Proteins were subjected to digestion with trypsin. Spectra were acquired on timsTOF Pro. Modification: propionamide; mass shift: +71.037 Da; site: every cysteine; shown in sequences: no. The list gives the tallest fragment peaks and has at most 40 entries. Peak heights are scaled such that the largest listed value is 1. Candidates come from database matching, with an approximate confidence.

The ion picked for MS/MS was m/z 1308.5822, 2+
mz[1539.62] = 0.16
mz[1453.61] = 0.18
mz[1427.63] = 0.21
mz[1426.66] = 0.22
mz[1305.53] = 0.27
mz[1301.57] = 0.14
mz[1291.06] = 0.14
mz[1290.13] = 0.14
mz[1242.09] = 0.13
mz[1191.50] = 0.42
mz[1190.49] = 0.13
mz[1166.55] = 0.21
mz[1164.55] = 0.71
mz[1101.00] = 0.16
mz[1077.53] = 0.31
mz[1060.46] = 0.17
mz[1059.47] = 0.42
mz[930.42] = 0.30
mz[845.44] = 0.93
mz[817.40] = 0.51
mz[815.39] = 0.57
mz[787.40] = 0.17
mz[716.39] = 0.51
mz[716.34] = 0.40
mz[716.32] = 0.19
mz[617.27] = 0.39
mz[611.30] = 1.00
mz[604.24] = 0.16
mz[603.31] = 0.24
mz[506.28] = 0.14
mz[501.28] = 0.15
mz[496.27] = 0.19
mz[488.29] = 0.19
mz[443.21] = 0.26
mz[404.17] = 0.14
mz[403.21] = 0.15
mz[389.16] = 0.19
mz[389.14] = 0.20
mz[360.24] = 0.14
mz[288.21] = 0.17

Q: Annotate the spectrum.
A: y2 288.21; y4 488.29; y5 603.31; y6 716.39; y7 845.44; y9 1077.53; y10 1164.55; y12 1426.66; b4 443.21; b5 617.27; b6 716.34; b7 815.39; b8 930.42; b9 1059.47; b10 1190.49; b11 1305.53; b13 1539.62; a7 787.40

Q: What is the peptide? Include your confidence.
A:
1. DVLDCVVDEMDFSTMELDEALR (99%)

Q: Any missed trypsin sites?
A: Missed sites: 0.

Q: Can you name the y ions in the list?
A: y2, y4, y5, y6, y7, y9, y10 and y12.

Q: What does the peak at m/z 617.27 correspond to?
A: That peak, m/z 617.27, is b5: the first 5 residues (DVLDC), charge 1+.

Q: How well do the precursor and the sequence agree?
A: theoretical_mz=1308.5793; error=+2.2 ppm.